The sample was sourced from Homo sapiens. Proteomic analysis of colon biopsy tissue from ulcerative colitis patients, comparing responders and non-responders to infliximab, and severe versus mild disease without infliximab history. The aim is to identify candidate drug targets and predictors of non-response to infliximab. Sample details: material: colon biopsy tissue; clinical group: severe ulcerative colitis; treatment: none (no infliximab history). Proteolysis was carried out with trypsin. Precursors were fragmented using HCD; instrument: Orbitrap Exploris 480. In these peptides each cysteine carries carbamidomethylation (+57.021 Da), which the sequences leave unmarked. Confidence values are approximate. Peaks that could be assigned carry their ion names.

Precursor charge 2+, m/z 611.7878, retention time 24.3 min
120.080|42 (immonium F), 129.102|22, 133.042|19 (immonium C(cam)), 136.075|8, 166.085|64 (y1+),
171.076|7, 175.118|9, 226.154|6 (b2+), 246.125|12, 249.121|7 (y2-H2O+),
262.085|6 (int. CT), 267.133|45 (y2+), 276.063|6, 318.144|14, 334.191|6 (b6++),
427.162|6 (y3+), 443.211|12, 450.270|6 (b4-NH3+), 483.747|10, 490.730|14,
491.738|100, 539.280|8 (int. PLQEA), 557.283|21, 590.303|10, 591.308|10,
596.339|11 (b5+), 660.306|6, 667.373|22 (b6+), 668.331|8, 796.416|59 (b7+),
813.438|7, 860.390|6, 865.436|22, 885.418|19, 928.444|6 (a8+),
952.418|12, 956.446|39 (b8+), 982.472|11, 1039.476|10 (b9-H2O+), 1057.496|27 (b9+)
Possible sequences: {"KPLQEAECTF": "99%"}
Calculated monoisotopic mass: 1221.5700 Da
Error: -7.3 ppm
Share of listed intensity explained: 53%
Bond coverage: 6 of 9
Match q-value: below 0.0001
Source protein: Trefoil factor 3 (TFF3, Q07654)
Organism: Homo sapiens
Precursor neutral mass: 1221.561 Da
Order not shown by the fragments: K1-P2, L3-E5